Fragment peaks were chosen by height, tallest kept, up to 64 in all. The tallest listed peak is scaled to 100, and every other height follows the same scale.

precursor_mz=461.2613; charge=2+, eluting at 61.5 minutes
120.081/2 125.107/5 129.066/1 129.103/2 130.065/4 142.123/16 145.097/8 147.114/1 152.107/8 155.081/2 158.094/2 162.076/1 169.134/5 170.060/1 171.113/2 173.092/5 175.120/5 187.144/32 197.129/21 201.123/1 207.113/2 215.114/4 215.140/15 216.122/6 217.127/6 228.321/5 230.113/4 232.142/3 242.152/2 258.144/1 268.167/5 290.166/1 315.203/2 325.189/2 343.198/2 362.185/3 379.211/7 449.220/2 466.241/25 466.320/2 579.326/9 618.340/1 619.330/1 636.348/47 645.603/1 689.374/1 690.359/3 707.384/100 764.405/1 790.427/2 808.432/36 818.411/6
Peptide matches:
- LTAGLSFGR - firm
Formula: C41H68N12O12
Precursor mass error: +0.1 ppm
Matched intensity: 83%
Bond coverage: 8 of 8
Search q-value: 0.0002
Precursor neutral mass: 920.508 Da
Residues the ladder does not order: none
Peaks accounted for: imm F at 120.08; internal AG at 129.07; internal TA-CO at 145.10; internal TA-H2O at 155.08; y1-NH3 at 158.09; internal GL at 171.11; internal TA at 173.09; y1 at 175.12; a2 at 187.14; b2-H2O at 197.13; internal LS at 201.12; y2-NH3 at 215.11; b2 at 215.14; internal TAG at 230.11; y2 at 232.14; internal AGL at 242.15; internal GLS at 258.14; b3-H2O at 268.17; y5++ at 290.17; a4 at 315.20; b4-H2O at 325.19; b4 at 343.20; y3-NH3 at 362.19; y3 at 379.21; y4-NH3 at 449.22; y4 at 466.24; y5 at 579.33; y6-H2O at 618.34; y6 at 636.35; y7-H2O at 689.37; y7-NH3 at 690.36; y7 at 707.38; y8-H2O at 790.43; y8 at 808.43

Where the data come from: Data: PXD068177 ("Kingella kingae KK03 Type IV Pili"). The analysed material came from Kingella kingae PYKK081. Conditions of this sample: strain: KK03; genotype: wild type; material: purified type IV pili; medium: chocolate agar. Proteolysis: trypsin. The instrument in this experiment was Orbitrap Exploris 480.